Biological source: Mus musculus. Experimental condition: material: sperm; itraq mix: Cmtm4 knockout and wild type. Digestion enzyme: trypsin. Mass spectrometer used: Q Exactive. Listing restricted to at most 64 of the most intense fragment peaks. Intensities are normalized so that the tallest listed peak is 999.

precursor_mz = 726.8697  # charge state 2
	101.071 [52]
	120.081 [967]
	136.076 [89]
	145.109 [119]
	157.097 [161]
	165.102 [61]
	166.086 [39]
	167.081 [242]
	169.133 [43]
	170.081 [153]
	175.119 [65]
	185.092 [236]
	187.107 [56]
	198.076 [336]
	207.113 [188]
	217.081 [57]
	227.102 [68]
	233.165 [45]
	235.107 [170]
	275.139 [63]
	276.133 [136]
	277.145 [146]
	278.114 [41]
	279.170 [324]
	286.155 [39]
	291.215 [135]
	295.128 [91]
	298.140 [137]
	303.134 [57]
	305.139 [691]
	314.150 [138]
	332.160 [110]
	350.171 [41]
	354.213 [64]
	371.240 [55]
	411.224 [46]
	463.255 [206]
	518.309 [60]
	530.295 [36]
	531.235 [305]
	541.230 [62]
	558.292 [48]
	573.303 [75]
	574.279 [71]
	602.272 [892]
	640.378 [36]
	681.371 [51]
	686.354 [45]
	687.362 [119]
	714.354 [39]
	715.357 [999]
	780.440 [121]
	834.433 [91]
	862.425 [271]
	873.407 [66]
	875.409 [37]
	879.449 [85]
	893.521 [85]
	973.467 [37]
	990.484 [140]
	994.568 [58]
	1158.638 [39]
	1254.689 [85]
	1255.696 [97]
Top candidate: [+144.1021]-C[+57.0215]PEAIFQPSFL [50%]; alternatively [+144.1021]-C[+57.0215]PEALFQPSFL [50%]
The sequence fits with Ile and with Leu.
Assignments (first sequence): 279.17 y2, 463.26 y4, 305.14 b1, 531.24 b3, 602.27 b4, 715.36 b5, 862.43 b6, 990.48 b7, 573.30 y5-H2O, 834.43 y7-NH3, 277.15 a1, 574.28 a4, 687.36 a5, 157.10 int(PS-CO), 167.08 int(PS-H2O), 185.09 int(PS), 207.11 int(SF-CO), 227.10 int(PE), 235.11 int(SF), 276.13 int(FQ), 298.14 int(PEA), 314.15 int(PSF-H2O), 332.16 int(PSF), 411.22 int(PEAI), 558.29 int(PEAIF), 686.35 int(PEAIFQ), 101.07 Q immonium, 120.08 F immonium, 145.11 whole tag